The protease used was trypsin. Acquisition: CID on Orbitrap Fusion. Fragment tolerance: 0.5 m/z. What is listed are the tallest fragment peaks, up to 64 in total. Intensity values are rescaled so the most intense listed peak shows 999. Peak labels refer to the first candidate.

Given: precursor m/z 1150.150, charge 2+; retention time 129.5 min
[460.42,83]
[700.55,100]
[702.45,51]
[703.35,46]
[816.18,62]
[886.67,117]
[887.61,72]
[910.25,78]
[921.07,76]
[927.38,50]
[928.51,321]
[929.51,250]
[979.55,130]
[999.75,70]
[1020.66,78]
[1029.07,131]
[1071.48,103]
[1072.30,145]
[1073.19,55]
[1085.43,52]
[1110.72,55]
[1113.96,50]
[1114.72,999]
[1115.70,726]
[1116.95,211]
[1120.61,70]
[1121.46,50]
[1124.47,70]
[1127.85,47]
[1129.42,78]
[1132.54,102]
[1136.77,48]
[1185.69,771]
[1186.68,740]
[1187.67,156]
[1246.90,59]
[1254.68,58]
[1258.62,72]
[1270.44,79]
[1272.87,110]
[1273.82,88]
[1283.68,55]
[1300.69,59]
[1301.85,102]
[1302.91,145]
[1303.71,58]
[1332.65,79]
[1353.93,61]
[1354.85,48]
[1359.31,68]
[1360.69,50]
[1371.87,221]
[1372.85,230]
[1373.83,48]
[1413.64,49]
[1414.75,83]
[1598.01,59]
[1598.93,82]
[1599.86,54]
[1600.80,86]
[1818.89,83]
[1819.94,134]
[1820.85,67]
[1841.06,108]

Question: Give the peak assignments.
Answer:
460.42: y4
702.45: y6 +LE
928.51: y8 +PE
1185.69: y11 +ASV
1300.69: y12 +D
1413.64: y13 +I
700.55: b2 +[+229.1629]-LK[+229.1629]
886.67: b4 +GE
999.75: b5 +I
1272.87: b8 +DAS
1371.87: b9 +V
1598.01: b11 +PE
1283.68: y12-NH3
1254.68: b8-H2O
1353.93: b9-H2O
1114.72: b6 or y10
887.61: b4 M+1
1273.82: b8 M+1
1372.85: b9 M+1

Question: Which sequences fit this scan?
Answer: [+229.1629]-LK[+229.1629]GEIDASVPELEGDLR
Estimated confidence: 99%
Also possible: none

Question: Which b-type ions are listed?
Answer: b2, b4, b5, b8, b9 and b11.

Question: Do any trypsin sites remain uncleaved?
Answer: 1 in total, after K2.

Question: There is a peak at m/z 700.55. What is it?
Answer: Ion b2 is the peak at m/z 700.55: the first 2 residues (LK), charge 1+.